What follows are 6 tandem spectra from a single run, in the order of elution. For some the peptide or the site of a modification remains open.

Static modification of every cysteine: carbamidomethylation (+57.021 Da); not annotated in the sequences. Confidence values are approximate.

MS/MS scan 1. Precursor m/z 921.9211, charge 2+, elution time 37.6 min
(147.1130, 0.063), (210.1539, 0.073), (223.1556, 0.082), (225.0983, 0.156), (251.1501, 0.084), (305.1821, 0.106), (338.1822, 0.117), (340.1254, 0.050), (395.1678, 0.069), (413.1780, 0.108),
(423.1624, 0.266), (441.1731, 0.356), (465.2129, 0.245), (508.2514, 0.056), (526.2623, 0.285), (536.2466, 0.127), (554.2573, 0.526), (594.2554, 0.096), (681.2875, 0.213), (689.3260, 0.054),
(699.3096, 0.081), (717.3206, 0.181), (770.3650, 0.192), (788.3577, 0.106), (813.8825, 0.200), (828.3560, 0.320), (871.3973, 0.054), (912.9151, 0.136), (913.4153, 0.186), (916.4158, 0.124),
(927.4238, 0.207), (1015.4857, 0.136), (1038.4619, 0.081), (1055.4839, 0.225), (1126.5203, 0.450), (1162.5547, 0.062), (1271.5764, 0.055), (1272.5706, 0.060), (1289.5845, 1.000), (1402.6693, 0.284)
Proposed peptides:
- TN(+0.98)SHIYAQVFSECGTK	confident, 99%
Peak annotations: 147.1130 [y1] | 305.1821 [y3] | 465.2129 [y4] | 594.2554 [y5] | 681.2875 [y6] | 828.3560 [y7] | 927.4238 [y8] | 1055.4839 [y9] | 1126.5203 [y10] | 1289.5845 [y11] | 1402.6693 [y12] | 770.3650 [y13++] | 813.8825 [y14++] | 871.3973 [y15++] | 441.1731 [b4] | 554.2573 [b5] | 717.3206 [b6] | 788.3577 [b7] | 916.4158 [b8] | 1015.4857 [b9] | 508.2514 [b9++] | 1162.5547 [b10] | 1038.4619 [y9-NH3] | 1271.5764 [y11-H2O] | 423.1624 [b4-H2O] | 536.2466 [b5-H2O] | 699.3096 [b6-H2O] | 413.1780 [a4] | 526.2623 [a5] | 689.3260 [a6] | 912.9151 [precursor-H2O++] | 913.4153 [precursor-NH3++] | 223.1556 [internal HI-CO] | 225.0983 [internal SH] | 251.1501 [internal HI] | 338.1822 [internal SHI] | 340.1254 [internal N(+0.98)SH] | 1272.5706 [y11-H2O M+1]

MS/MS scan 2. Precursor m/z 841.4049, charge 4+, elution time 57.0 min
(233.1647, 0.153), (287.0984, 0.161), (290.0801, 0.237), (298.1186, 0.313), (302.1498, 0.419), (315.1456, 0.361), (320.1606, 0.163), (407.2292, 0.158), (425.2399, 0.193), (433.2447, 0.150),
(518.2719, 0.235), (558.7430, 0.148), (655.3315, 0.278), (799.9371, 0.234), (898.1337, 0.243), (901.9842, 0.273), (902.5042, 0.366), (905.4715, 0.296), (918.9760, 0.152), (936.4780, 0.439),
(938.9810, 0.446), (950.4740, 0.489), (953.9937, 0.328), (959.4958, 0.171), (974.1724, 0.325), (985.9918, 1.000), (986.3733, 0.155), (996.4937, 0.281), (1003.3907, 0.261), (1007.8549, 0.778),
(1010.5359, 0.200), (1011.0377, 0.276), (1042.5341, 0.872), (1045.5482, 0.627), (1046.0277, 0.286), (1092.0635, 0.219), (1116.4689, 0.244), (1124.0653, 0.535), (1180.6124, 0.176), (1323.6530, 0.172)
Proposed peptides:
- WQCELGN(+0.98)NLYIAGDM(+15.99)LRDEVLTVHWQGK	possible, 45%
- WQCELGNN(+0.98)LYIAGDM(+15.99)LRDEVLTVHWQGK	possible, 40%
Same sequence; the site is what is uncertain.
Peak annotations (best match): 518.2719 [y4] | 655.3315 [y5] | 950.4740 [y16++] | 985.9918 [y17++] | 1042.5341 [y18++] | 1124.0653 [y19++] | 1180.6124 [y20++] | 1323.6530 [y23++] | 315.1456 [b2] | 1003.3907 [b8] | 1116.4689 [b9] | 953.9937 [y17-CH4SO++] | 1010.5359 [y18-CH4SO++] | 1092.0635 [y19-CH4SO++] | 298.1186 [b2-NH3] | 986.3733 [b8-NH3] | 287.0984 [internal GN(+0.98)N] | 1011.0377 [y18-CH4SO++ M+1]

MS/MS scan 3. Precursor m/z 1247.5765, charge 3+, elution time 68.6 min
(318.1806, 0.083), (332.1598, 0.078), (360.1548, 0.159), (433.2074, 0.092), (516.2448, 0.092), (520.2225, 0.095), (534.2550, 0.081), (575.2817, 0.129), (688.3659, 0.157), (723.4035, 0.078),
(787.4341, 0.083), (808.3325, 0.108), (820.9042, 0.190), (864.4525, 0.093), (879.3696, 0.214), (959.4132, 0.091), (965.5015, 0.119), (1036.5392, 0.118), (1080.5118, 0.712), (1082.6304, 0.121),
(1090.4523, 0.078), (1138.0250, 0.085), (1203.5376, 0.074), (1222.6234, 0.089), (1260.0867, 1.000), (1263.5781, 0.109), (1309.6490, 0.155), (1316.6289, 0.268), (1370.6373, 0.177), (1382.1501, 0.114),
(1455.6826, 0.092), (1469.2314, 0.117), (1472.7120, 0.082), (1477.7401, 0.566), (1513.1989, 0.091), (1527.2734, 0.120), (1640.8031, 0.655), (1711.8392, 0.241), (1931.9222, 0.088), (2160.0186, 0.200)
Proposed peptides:
- TFTTTYDFMLPFDPMGYAPAYSWATSSTATGGRK via the M+1 peak	probable, 90%
Peak annotations: 864.4525 [y9] | 965.5015 [y10] | 1036.5392 [y11] | 1222.6234 [y12] | 1309.6490 [y13] | 1472.7120 [y14] | 1640.8031 [y16] | 820.9042 [y16++] | 1711.8392 [y17] | 1931.9222 [y19] | 2160.0186 [y21] | 1080.5118 [y21++] | 1138.0250 [y22++] | 1260.0867 [y24++] | 1316.6289 [y25++] | 1382.1501 [y26++] | 1455.6826 [y27++] | 1513.1989 [y28++] | 332.1598 [b3-H2O] | 433.2074 [b4-H2O] | 534.2550 [b5-H2O] | 959.4132 [b8-H2O] | 1090.4523 [b9-H2O] | 1203.5376 [b10-H2O] | 360.1548 [internal PFD] | 520.2225 [internal PMGYA]

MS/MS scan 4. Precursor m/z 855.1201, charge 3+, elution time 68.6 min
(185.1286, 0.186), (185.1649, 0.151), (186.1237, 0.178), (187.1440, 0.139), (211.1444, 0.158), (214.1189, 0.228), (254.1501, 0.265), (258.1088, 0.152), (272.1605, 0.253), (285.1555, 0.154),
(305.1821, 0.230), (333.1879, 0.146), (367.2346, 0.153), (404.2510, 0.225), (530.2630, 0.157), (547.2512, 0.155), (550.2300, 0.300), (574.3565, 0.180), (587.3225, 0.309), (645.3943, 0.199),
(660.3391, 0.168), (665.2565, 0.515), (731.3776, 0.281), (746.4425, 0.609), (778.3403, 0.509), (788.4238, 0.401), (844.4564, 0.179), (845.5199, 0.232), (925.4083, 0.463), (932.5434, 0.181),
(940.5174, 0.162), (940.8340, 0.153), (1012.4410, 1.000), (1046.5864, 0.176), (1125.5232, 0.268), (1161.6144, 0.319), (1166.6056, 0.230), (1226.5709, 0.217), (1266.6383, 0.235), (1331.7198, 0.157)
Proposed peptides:
- AGEW(+3.99)VLAIGSPFGLDNSVTAGIVSAK	probable, 85%
Peak annotations: 305.1821 [y3] | 404.2510 [y4] | 574.3565 [y6] | 645.3943 [y7] | 746.4425 [y8] | 932.5434 [y10] | 1046.5864 [y11] | 1161.6144 [y12] | 1331.7198 [y14] | 788.4238 [y16++] | 258.1088 [b3] | 547.2512 [b5] | 660.3391 [b6] | 731.3776 [b7] | 844.4564 [b8] | 254.1501 [internal VTA-H2O] | 272.1605 [internal VTA] | 530.2630 [internal PFGLD]

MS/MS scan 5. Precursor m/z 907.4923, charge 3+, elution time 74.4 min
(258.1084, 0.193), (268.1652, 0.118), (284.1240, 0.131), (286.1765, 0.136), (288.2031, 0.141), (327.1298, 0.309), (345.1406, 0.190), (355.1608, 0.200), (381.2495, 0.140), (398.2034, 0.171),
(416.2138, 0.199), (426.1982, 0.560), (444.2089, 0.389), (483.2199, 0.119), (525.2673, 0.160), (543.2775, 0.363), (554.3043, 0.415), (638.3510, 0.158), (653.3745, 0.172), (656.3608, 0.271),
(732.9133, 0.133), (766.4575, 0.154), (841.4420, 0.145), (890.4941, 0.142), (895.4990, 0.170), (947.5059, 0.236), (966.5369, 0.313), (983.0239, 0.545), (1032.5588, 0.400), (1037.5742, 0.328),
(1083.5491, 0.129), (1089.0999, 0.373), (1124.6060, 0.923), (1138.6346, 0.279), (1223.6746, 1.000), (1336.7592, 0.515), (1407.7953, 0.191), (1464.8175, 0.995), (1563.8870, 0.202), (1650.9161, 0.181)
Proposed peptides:
- AADSVVLVADQSVGAIVSAAELVHELR via the M+1 peak	confident, 99%
Peak annotations: 288.2031 [y2] | 554.3043 [y4] | 653.3745 [y5] | 766.4575 [y6] | 895.4990 [y7] | 966.5369 [y8] | 1037.5742 [y9] | 1124.6060 [y10] | 1223.6746 [y11] | 1336.7592 [y12] | 1407.7953 [y13] | 1464.8175 [y14] | 732.9133 [y14++] | 1563.8870 [y15] | 1650.9161 [y16] | 947.5059 [y18++] | 983.0239 [y19++] | 1032.5588 [y20++] | 1089.0999 [y21++] | 1138.6346 [y22++] | 258.1084 [b3] | 345.1406 [b4] | 444.2089 [b5] | 543.2775 [b6] | 656.3608 [b7] | 327.1298 [b4-H2O] | 426.1982 [b5-H2O] | 525.2673 [b6-H2O] | 638.3510 [b7-H2O] | 416.2138 [a5] | 268.1652 [internal SVV-H2O] | 286.1765 [internal SVV]

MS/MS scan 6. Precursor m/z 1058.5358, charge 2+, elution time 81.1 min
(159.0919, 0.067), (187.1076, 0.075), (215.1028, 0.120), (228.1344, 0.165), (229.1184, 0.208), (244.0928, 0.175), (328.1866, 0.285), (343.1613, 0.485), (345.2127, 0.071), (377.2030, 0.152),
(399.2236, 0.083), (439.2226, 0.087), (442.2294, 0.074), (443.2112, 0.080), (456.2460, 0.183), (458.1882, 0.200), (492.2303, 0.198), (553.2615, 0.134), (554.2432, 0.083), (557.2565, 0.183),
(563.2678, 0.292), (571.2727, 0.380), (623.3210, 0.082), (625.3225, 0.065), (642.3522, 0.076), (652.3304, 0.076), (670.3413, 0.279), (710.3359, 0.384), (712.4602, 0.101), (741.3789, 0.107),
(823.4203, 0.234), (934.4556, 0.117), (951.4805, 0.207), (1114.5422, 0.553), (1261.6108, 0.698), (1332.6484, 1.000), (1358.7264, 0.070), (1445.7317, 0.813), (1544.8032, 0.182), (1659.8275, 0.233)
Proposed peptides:
- LDVQDVLAFYQLFADTEK via the M+1 peak	confident, 99%
Peak annotations: 377.2030 [y3] | 492.2303 [y4] | 563.2678 [y5] | 710.3359 [y6] | 823.4203 [y7] | 951.4805 [y8] | 1114.5422 [y9] | 1261.6108 [y10] | 1332.6484 [y11] | 1445.7317 [y12] | 1544.8032 [y13] | 1659.8275 [y14] | 229.1184 [b2] | 328.1866 [b3] | 456.2460 [b4] | 571.2727 [b5] | 670.3413 [b6] | 934.4556 [y8-NH3] | 439.2226 [b4-NH3] | 553.2615 [b5-H2O] | 554.2432 [b5-NH3] | 652.3304 [b6-H2O] | 187.1076 [internal DV-CO] | 215.1028 [internal DV] | 228.1344 [internal VQ] | 244.0928 [internal QD] | 343.1613 [internal DVQ] | 399.2236 [internal DVLA] | 442.2294 [internal VQDV] | 458.1882 [internal DVQD]

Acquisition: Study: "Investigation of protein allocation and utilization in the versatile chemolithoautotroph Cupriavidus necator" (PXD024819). Sample source (organism): Cupriavidus necator H16. Recorded for this sample: strain: H16 (DSM 428); genome: GCA_000009285.2; material: whole cells; setting: chemostat steady state; medium: minimal medium, ammonium limitation (fructose carbon source); dilution rate: 0.25 per hour. Proteins were digested with trypsin. The spectra come from Q Exactive HF, and fragmentation was by HCD.